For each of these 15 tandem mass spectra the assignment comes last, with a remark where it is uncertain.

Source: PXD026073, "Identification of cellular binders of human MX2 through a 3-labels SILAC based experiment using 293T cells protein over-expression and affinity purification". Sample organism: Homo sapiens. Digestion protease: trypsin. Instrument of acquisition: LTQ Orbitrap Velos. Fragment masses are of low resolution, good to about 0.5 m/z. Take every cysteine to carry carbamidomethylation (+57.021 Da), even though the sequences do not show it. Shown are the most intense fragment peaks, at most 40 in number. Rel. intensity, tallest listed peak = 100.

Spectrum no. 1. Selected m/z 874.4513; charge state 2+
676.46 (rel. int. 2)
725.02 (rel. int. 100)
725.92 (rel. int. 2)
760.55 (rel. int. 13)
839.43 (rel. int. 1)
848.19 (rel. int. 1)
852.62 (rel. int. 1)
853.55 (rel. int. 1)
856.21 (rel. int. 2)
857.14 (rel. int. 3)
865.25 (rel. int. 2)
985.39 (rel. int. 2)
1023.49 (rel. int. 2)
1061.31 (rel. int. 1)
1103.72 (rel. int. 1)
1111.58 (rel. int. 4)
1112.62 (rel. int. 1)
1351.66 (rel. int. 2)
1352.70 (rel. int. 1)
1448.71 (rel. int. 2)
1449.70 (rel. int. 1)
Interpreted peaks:
- y12++, 725.02
- y13++ +A, 760.55
Leading candidate: DIAPPPEECLQLLSR[+10.0083], possible, 60%; none of these, possible, 40%

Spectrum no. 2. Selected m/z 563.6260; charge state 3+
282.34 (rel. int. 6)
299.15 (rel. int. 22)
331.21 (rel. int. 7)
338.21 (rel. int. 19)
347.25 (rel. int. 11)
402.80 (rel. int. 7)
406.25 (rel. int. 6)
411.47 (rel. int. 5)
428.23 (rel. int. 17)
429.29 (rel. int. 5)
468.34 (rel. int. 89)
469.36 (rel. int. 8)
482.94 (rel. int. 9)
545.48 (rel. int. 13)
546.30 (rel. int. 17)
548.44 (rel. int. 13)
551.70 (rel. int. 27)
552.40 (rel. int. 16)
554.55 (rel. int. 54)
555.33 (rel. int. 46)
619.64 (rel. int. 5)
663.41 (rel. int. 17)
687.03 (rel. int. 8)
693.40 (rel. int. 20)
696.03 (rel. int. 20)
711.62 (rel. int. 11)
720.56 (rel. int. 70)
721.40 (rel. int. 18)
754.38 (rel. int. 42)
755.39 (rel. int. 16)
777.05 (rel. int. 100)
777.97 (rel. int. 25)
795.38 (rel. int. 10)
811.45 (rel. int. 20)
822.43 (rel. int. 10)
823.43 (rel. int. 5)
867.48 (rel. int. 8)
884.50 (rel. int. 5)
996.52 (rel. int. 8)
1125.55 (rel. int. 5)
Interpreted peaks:
- y2 +NR[+10.0083], 299.15
- y3 +E, 428.23
- y5 +EK[+8.0142], 693.40
- y6 +E, 822.43
- y7++ +I, 468.34
- y10++ +TSD, 619.64
- y11++ +S, 663.41
- y12++ +N, 720.56
- y13++ +L, 777.05
- b5, 552.40
- b7 +SD, 754.38
- b8 +I, 867.48
- b9 +E, 996.52
- b10 +E, 1125.55
- b12++ +K[+8.0142]E, 696.03
- y4-H2O, 546.30
- b10-H2O++, 554.55
- b12-H2O++, 687.03
- b3-NH3 or y5++, 347.25
- y3 iso1, 429.29
- b7 iso1, 755.39
- y6 iso1, 823.43
Leading candidate: K[+8.0142]LNSTSDIEEK[+8.0142]ENR[+10.0083], confident, 99%

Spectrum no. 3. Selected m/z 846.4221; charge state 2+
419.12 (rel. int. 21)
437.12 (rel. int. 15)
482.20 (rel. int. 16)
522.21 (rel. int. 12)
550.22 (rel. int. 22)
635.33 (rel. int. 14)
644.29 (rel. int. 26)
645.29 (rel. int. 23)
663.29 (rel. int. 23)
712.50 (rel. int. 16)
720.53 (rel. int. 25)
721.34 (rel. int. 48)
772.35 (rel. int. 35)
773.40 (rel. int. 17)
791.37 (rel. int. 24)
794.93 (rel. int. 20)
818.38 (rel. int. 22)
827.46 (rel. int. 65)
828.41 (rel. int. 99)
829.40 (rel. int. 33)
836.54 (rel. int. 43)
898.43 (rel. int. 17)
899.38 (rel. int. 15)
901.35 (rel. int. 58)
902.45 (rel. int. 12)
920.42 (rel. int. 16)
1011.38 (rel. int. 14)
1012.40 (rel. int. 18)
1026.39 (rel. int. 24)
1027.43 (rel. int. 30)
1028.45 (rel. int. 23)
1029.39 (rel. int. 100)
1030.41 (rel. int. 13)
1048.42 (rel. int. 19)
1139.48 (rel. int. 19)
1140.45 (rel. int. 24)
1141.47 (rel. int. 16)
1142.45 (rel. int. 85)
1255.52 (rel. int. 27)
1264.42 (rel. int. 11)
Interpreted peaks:
- y6, 644.29
- y7 +Q, 772.35
- y8 +E, 901.35
- y9 +Q, 1029.39
- y10 +L, 1142.45
- y11 +L, 1255.52
- y12++ +W, 721.34
- b3 +YSW, 437.12
- b4 +L, 550.22
- b5 +L, 663.29
- b6 +Q, 791.37
- b7 +E, 920.42
- b8 +Q, 1048.42
- b10 +SE, 1264.42
- y9-H2O, 1011.38
- y9-NH3, 1012.40
- y12-H2O++, 712.50
- b3-H2O, 419.12
- a4, 522.21
- a5, 635.33
- y8 iso1, 902.45
Leading candidate: YSWLLQEQSETATK[+8.0142], confident, 99%

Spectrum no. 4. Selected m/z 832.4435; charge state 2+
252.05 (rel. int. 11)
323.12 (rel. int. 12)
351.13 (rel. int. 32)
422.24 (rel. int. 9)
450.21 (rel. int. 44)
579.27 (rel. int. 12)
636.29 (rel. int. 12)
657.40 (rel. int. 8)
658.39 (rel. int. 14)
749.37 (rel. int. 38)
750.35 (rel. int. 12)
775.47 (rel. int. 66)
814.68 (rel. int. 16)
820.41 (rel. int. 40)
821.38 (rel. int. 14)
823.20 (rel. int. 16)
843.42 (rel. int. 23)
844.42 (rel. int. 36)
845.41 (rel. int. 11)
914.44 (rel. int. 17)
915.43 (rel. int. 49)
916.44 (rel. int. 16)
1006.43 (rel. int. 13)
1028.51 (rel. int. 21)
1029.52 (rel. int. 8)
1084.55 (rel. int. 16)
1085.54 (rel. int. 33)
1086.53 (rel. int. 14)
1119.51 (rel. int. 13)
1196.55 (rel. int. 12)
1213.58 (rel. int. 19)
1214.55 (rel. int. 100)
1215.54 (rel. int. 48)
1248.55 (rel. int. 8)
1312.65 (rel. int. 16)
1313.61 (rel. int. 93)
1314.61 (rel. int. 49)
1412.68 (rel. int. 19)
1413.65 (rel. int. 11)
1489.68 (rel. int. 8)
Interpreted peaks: none
Leading candidate: no confident match

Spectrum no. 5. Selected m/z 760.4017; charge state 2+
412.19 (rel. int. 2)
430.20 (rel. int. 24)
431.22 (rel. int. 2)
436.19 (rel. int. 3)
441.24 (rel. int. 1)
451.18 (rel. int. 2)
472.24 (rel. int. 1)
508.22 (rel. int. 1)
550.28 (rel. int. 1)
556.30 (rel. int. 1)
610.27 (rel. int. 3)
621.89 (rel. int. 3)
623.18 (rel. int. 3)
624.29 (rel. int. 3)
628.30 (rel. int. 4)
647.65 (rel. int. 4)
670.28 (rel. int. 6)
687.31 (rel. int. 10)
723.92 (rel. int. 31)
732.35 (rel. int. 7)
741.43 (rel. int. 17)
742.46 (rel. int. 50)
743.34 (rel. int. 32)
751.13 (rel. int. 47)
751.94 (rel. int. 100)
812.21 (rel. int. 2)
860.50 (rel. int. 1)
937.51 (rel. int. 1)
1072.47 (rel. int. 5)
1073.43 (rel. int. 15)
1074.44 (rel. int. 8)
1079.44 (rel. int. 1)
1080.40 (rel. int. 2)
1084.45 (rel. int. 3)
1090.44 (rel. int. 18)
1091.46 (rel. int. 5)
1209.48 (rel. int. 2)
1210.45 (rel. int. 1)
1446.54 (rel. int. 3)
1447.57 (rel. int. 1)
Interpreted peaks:
- y4, 430.20
- y7 +PVD, 741.43
- y13++, 647.65
- b7, 623.18
- b11, 1090.44
- y4-H2O, 412.19
- y14-H2O++, 687.31
- b11-H2O, 1072.47
- b11-NH3, 1073.43
- precursor-H2O++, 751.13
- y4 iso1, 431.22
- b11-NH3 iso1, 1074.44
- b11 iso1, 1091.46
Leading candidate: QPPTAAGRPVDASPR, possible, 45%; none of these, possible, 55%

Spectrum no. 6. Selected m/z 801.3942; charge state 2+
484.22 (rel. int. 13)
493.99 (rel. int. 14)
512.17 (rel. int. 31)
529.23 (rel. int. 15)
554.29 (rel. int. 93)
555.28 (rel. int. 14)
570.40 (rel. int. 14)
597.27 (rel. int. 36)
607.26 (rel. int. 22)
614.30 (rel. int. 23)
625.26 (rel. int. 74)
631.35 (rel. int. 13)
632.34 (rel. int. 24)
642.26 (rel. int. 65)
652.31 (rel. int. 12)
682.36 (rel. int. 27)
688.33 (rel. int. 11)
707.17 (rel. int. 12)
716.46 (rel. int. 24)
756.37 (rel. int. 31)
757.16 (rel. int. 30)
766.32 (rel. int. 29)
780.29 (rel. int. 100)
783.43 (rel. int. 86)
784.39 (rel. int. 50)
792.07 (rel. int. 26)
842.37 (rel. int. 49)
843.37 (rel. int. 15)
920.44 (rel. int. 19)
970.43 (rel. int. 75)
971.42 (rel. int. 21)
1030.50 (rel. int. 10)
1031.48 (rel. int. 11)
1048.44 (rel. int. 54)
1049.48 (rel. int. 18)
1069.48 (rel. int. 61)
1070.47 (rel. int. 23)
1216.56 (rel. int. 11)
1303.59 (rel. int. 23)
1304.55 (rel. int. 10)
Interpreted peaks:
- y4, 554.29
- y5 +Q, 682.36
- y6 +C, 842.37
- y7 +Q, 970.43
- y8 +V, 1069.48
- y9 +F, 1216.56
- y10 +S, 1303.59
- y10++, 652.31
- y11++ +Q, 716.46
- b6, 632.34
- b8 +QC, 920.44
- b9 +Q, 1048.44
- b6-H2O, 614.30
- b9-H2O, 1030.50
- b9-NH3, 1031.48
- y4 iso1, 555.28
- y6 iso1, 843.37
- y7 iso1, 971.42
- b9 iso1, 1049.48
- y8 iso1, 1070.47
- y10 iso1, 1304.55
Leading candidate: GLQSFVQCQPFER[+6.0201], confident, 99%

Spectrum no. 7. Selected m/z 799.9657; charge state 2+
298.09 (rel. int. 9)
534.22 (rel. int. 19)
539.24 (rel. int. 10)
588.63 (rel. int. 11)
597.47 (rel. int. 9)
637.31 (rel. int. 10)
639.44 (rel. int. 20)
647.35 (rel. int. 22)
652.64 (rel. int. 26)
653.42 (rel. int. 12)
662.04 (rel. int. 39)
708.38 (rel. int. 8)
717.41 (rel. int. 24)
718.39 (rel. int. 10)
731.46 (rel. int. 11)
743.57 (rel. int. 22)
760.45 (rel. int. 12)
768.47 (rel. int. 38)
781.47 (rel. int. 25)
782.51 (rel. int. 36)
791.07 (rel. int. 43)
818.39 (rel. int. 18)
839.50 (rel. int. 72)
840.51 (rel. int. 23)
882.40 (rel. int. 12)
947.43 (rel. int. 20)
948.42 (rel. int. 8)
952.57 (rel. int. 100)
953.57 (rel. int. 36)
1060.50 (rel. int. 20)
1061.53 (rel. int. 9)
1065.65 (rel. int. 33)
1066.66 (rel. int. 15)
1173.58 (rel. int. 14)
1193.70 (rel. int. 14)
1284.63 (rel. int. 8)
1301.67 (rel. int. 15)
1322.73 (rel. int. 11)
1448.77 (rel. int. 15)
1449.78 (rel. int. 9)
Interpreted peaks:
- y5, 639.44
- y6 +E, 768.47
- y7 +A, 839.50
- y8 +L, 952.57
- y9 +I, 1065.65
- y10 +Q, 1193.70
- y10++, 597.47
- y11 +E, 1322.73
- y11++, 662.04
- y12++ +Y, 743.57
- b4, 534.22
- b5 +I, 647.35
- b6 +L, 760.45
- b12, 1448.77
- precursor-H2O++, 791.07
- y7 iso1, 840.51
- y8 iso1, 953.57
- y9 iso1, 1066.66
- b12 iso1, 1449.78
Leading candidate: LYEQILAENEK[+4.0251]LK[+4.0251], confident, 99%

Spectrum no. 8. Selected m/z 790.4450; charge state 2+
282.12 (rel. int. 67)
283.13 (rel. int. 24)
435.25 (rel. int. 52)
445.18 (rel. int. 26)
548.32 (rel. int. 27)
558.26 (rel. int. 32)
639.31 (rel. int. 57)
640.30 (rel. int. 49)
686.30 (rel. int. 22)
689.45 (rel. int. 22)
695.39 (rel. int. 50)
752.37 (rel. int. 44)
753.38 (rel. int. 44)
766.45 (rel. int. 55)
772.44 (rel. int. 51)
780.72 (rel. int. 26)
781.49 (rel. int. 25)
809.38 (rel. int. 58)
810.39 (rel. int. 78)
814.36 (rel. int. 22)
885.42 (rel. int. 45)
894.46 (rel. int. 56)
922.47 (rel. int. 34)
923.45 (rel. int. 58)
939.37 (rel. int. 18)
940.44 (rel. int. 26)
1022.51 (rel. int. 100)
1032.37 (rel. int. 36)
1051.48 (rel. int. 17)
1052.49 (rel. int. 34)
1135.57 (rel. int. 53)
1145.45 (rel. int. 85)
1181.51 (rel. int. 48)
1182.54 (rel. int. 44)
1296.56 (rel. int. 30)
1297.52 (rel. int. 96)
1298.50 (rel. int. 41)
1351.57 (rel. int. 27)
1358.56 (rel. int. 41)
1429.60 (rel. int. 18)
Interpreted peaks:
- y4, 435.25
- y5 +I, 548.32
- y6 +F, 695.39
- y7 +A, 766.45
- y8 +Q, 894.46
- y9 +Q, 1022.51
- y10 +I, 1135.57
- y12++ +EI, 689.45
- b4, 445.18
- b5 +I, 558.26
- b6 +Q, 686.30
- b7 +Q, 814.36
- b8 +A, 885.42
- b9 +F, 1032.37
- b10 +I, 1145.45
- b12 +NV, 1358.56
- b13 +A, 1429.60
Leading candidate: AMEIIQQAFINVAK[+4.0251], confident, 99%

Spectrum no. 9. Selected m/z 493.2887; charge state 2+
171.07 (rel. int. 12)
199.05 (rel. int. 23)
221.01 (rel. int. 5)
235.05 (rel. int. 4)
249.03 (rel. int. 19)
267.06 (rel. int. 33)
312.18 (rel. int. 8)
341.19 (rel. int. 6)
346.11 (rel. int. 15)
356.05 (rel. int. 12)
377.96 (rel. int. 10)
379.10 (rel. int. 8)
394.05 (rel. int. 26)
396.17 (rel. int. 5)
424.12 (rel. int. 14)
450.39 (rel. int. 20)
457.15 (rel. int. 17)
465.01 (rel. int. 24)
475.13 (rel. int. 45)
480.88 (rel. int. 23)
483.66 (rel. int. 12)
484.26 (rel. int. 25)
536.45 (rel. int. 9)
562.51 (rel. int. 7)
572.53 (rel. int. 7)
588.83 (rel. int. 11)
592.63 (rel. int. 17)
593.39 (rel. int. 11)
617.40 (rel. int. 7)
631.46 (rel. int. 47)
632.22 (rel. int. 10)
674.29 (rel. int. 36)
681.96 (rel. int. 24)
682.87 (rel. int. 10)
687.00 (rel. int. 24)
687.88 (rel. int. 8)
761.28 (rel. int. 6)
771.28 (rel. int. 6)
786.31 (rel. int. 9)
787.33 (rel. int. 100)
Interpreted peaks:
- y3 +GVR[+10.0083], 341.19
- y6 +GEF, 674.29
- y7 +L, 787.33
- y7++, 394.05
- b2 +VV, 199.05
- b3 +L, 312.18
- y2-NH3, 267.06
- a2, 171.07
- precursor-H2O++, 484.26
Leading candidate: VVLGEFGVR[+10.0083], confident, 98%

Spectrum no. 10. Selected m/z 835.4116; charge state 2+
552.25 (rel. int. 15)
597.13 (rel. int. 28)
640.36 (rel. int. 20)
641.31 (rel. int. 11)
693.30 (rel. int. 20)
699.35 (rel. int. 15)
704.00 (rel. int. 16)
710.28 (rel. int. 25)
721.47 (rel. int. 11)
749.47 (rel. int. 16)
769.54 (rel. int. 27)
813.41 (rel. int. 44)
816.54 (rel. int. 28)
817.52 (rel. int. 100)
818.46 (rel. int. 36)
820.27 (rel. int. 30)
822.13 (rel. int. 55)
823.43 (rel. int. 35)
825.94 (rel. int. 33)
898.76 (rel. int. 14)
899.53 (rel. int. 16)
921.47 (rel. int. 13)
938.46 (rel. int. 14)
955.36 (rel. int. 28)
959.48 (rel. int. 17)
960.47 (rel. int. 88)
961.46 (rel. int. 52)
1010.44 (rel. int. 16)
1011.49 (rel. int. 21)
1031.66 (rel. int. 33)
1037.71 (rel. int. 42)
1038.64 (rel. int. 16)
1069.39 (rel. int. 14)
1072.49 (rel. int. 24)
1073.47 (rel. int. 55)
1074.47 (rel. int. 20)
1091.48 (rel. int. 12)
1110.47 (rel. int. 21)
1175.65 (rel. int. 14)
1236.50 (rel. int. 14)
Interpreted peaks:
- y6, 552.25
- y7 +F, 699.35
- y8 +N, 813.41
- y9 +F, 960.47
- y10 +L, 1073.47
- y11 +Y, 1236.50
- b5, 597.13
- b6 +L, 710.28
- b6-NH3, 693.30
- y9 iso1, 961.46
- y10 iso1, 1074.47
Leading candidate: DFGNYLFNFASAATK[+4.0251], confident, 99%

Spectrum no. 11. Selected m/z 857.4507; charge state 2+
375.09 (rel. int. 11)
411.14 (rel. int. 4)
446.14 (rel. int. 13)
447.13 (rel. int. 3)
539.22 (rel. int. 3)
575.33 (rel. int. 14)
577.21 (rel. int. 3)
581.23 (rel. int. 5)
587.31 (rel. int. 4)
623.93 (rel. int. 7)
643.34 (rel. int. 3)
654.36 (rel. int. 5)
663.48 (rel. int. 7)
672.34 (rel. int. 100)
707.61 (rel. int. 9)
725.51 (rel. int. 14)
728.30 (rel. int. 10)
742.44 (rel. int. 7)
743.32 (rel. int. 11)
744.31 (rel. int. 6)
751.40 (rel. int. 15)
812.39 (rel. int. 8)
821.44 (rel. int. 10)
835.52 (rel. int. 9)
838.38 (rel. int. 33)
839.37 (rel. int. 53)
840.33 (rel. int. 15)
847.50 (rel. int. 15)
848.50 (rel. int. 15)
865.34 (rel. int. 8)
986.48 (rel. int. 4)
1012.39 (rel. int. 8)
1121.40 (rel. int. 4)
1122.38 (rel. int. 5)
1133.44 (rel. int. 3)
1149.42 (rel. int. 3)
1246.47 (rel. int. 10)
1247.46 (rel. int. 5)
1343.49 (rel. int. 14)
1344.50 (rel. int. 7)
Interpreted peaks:
- y5, 581.23
- y6 +F, 728.30
- y7 +H, 865.34
- y8 +F, 1012.39
- y9 +H, 1149.42
- y9++, 575.33
- y10 +P, 1246.47
- y10++, 623.93
- y11 +P, 1343.49
- y11++, 672.34
- y12++ +A, 707.61
- y13++ +S, 751.40
- b9, 986.48
- b10 +F, 1133.44
- y13-H2O++, 742.44
- a8, 821.44
- y10 iso1, 1247.46
- y11 iso1, 1344.50
Leading candidate: VLSAPPHFHFGQTNR[+6.0201], confident, 99%

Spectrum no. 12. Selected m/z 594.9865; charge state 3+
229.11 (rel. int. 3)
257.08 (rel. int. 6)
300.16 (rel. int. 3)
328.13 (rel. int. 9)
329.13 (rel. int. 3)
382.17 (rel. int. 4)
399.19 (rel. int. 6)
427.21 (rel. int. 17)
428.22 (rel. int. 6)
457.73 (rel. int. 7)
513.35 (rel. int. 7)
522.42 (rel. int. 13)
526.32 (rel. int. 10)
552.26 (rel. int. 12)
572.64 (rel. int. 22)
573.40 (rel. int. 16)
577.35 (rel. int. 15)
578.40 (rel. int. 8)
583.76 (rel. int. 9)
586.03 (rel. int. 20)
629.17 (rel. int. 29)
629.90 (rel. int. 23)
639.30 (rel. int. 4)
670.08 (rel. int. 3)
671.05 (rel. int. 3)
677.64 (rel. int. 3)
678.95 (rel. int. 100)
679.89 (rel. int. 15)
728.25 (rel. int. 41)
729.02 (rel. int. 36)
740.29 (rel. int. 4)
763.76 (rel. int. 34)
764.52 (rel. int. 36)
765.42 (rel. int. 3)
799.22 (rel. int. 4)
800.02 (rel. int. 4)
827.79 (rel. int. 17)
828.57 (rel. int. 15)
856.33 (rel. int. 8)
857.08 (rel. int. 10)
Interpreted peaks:
- y7++, 457.73
- y8++ +E, 522.42
- y9++ +T, 572.64
- y10++ +I, 629.17
- y11++ +V, 678.95
- y12++ +V, 728.25
- y13++ +A, 763.76
- y15++ +GA, 827.79
- y16++ +G, 856.33
- b4, 257.08
- b5 +A, 328.13
- b6 +V, 427.21
- b7 +V, 526.32
- b8 +I, 639.30
- b9 +T, 740.29
- y8-H2O++, 513.35
- a4, 229.11
- a5, 300.16
- a6, 399.19
- b6 iso1, 428.22
Leading candidate: AGGAAVVITEPEHTK[+8.0142]ER[+10.0083], confident, 99%

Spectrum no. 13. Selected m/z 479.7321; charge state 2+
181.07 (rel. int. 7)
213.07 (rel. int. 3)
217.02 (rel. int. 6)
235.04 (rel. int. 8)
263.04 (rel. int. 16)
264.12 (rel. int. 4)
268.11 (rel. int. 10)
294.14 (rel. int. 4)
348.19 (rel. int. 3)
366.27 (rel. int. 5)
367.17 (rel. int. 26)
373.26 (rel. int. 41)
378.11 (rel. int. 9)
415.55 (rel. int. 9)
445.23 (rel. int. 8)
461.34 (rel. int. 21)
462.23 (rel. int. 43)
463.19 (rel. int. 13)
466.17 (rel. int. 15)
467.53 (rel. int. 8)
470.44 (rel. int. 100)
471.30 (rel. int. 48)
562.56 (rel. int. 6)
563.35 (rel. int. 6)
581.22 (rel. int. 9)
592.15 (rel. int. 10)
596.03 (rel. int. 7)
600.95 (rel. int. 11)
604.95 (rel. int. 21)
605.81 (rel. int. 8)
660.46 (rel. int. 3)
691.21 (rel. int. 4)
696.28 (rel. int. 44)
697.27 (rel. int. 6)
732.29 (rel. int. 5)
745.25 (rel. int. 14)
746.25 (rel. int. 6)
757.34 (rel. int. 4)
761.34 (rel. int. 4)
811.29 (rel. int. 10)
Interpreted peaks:
- y1 +R[+6.0201], 181.07
- y2 +S, 268.11
- y3 +V, 367.17
- y4 +V, 466.17
- y5 +D, 581.22
- y6 +D, 696.28
- y7 +D, 811.29
- b2 +FD, 263.04
- b3 +D, 378.11
- b5 +DV, 592.15
- b6 +V, 691.21
- a2, 235.04
- precursor-H2O++, 470.44
- y6 iso1, 697.27
Leading candidate: FDDDVVSR[+6.0201], confident, 99%

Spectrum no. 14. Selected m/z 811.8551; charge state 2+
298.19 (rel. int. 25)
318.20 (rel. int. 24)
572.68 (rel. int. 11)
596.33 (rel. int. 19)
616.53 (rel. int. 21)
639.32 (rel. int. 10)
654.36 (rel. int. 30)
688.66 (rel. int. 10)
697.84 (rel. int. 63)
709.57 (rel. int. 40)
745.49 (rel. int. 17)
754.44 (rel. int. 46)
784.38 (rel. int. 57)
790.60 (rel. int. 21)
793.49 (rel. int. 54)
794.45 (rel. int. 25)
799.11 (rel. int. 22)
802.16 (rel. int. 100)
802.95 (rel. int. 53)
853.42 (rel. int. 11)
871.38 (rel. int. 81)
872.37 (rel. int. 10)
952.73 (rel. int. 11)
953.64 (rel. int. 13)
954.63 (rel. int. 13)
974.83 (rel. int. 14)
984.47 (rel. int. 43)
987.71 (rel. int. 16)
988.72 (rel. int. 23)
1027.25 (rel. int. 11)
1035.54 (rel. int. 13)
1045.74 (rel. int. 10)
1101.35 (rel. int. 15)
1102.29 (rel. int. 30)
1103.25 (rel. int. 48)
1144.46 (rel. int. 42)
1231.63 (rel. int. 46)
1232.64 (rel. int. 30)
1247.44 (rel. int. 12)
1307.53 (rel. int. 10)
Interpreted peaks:
- y2 +HR[+6.0201], 318.20
- y4 +YD, 596.33
- y6 +GM, 784.38
- y7 +S, 871.38
- y8 +L, 984.47
- y9 +C, 1144.46
- y9++, 572.68
- y10 +Y, 1307.53
- y10++, 654.36
- y11++ +S, 697.84
- y12++ +L, 754.44
- b5, 639.32
- y7-H2O, 853.42
- y12-H2O++, 745.49
- b3-H2O, 298.19
- y7 iso1, 872.37
Leading candidate: DLSYCLSGMYDHR[+6.0201], confident, 99%

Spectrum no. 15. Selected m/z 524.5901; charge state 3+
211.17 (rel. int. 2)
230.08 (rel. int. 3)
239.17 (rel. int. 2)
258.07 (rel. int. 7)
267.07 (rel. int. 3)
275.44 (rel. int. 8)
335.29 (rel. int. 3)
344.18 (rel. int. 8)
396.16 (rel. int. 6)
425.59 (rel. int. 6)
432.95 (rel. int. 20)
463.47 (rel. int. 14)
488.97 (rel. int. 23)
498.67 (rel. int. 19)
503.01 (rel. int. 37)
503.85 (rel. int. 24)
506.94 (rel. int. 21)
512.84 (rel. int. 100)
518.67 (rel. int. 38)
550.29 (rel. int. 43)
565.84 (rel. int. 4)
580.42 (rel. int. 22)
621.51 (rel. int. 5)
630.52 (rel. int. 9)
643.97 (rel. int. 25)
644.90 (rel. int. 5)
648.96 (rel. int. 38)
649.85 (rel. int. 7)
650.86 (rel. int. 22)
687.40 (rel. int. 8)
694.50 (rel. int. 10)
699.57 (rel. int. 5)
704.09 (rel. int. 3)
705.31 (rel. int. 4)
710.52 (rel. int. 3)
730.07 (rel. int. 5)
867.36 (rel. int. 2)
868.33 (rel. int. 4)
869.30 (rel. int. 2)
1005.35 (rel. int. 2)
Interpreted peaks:
- y5, 550.29
- y6 +H, 687.40
- y6++, 344.18
- y6+++, 230.08
- y7++ +Y, 425.59
- y10++ +ATH, 580.42
- y11++ +H, 648.96
- y11+++, 432.95
- y6-H2O++, 335.29
- b2-H2O, 258.07
- b3-NH3, 396.16
- b6-NH3, 705.31
- b7-H2O, 867.36
- b7-NH3, 868.33
- b8-H2O++, 503.01
- precursor-H2O+++, 518.67
- b7-NH3 iso1, 869.30
Leading candidate: QFHATHYHPSNAR[+6.0201], probable, 90%